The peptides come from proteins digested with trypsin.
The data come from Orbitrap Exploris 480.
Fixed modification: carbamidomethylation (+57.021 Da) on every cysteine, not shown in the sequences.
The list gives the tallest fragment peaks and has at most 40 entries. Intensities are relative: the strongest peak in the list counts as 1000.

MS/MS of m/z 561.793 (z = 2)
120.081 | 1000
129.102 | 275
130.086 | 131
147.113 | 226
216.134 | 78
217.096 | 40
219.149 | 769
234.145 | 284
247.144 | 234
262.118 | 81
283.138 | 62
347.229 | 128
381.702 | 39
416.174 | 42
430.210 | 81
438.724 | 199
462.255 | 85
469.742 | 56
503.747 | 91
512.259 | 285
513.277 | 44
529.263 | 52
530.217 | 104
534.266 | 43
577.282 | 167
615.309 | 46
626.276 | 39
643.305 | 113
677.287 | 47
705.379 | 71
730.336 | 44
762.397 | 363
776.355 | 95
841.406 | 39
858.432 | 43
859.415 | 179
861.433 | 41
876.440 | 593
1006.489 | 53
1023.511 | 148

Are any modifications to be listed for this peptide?
No, none.

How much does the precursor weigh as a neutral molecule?
1121.571 Da, the result of (m/z minus 1.00728) times 2.

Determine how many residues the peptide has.
A total of 10 residues.

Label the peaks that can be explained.
147.11 -> y1 | 234.15 -> y2 | 347.23 -> y3 | 462.26 -> y4 | 577.28 -> y5 | 705.38 -> y6 | 762.40 -> y7 | 381.70 -> y7²⁺ | 876.44 -> y8 | 438.72 -> y8²⁺ | 1023.51 -> y9 | 512.26 -> y9²⁺ | 247.14 -> b2 | 776.36 -> b7 | 129.10 -> y1-H2O | 130.09 -> y1-NH3 | 216.13 -> y2-H2O | 858.43 -> y8-H2O | 859.42 -> y8-NH3 | 430.21 -> y8-NH3²⁺ | 1006.49 -> y9-NH3 | 503.75 -> y9-NH3²⁺ | 219.15 -> a2 | 262.12 -> int(FN) | 416.17 -> int(GKDD) | 120.08 -> imm. F

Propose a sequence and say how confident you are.
VFNGKDDISK 0.99

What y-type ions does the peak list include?
y1, y2, y3, y4, y5, y6, y7, y8 and y9.

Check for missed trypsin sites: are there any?
Yes; the enzyme missed 1, after K5.